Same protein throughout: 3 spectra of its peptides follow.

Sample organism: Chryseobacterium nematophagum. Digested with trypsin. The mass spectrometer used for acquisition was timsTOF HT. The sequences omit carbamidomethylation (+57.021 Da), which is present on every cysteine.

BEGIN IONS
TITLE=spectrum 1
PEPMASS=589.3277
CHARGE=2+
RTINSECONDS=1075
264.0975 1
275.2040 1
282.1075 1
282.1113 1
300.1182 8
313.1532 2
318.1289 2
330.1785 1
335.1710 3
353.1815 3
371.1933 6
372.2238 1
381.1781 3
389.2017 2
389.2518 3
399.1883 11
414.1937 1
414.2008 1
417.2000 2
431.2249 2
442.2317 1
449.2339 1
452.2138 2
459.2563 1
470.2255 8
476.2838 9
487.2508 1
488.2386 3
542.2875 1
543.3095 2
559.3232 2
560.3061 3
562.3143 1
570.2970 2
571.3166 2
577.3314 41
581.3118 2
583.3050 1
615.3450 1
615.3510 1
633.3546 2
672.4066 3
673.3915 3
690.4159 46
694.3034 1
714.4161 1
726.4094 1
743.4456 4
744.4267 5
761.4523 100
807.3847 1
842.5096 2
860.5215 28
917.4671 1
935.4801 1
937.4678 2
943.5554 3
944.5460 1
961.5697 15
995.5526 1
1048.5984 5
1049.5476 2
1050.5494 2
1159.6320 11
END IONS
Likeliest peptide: ESTVAITSNKK - secure, 99%
Peak identities: 761.4523 y7+, 690.4159 y6+, 577.3314 y5+, 860.5215 y8+, 961.5697 y9+, 399.1883 b4-H2O+, 476.2838 y4+, 300.1182 b3-H2O+, 470.2255 b5-H2O+, 1048.5984 y10+, 744.4267 y7-NH3+, 743.4456 y7-H2O+, 488.2386 b5+, 560.3061 y5-NH3+, 943.5554 y9-H2O+, 672.4066 y6-H2O+, 389.2518 y3+, 673.3915 y6-NH3+, 318.1289 b3+, 559.3232 y5-H2O+, 389.2017 a4+, 417.2000 b4+, 842.5096 y8-H2O+, 431.2249 int TSNK, 459.2563 y4-NH3+, 944.5460 y9-NH3+, 583.3050 b6-H2O+, 372.2238 y3-NH3+, 330.1785 int SNK

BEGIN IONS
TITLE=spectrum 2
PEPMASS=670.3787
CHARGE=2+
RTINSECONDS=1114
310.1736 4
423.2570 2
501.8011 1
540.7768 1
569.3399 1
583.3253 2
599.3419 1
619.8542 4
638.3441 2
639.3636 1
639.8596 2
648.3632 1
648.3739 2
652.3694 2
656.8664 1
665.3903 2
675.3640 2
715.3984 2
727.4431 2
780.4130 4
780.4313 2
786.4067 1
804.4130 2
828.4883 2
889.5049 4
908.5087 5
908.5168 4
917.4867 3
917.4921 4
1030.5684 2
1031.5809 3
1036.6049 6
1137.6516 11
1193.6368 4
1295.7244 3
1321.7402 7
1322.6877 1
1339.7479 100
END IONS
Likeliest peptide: TTTKKDEIIYK - secure, 99%
Peak identities: 1339.7479 precursor+, 1137.6516 y9+, 1036.6049 y8+, 908.5087 y7+, 619.8542 y10++, 310.1736 y2+, 1193.6368 b10+, 917.4921 b8+, 780.4130 y6+, 1030.5684 b9+, 804.4130 b7+, 675.3640 b6+, 665.3903 y5+, 423.2570 y3+, 786.4067 b7-H2O+, 648.3632 y5-NH3+, 569.3399 y9++

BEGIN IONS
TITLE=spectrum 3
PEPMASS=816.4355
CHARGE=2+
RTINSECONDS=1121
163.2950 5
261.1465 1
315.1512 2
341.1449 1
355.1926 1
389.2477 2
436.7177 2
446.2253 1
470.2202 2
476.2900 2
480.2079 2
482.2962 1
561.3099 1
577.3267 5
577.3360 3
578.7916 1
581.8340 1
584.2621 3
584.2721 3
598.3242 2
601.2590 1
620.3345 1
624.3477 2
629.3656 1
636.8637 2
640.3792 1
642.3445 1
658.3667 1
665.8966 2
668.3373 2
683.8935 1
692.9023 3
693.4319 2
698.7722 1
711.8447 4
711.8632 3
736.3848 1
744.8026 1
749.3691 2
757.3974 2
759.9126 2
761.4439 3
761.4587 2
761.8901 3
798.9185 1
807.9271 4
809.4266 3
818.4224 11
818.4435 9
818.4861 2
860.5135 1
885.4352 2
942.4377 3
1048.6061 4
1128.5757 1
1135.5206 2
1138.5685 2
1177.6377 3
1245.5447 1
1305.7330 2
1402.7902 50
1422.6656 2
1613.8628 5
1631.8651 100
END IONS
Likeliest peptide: NDPKESTVAITSNKK - secure, 99%
Peak identities: 1402.7902 y13+, 577.3267 y5+, 1048.6061 y10+, 807.9271 precursor-NH3++, 1177.6377 y11+, 692.9023 y13-H2O++, 584.2721 b5+, 942.4377 b9+, 761.4587 y7+, 1305.7330 y12+, 389.2477 y3+, 470.2202 int DPKE, 1138.5685 b11-H2O+, 476.2900 y4+, 578.7916 b11++, 860.5135 y8+, 446.2253 int KEST, 642.3445 int PKESTV

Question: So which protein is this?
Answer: Uncharacterized protein (D1632_04070, A0A3M7LF25).

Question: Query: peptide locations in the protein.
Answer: NDPKESTVAITSNKK (81-95), ESTVAITSNKK (85-95), TTTKKDEIIYK (102-112).

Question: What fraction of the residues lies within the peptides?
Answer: Coverage 18% (26/141 residues).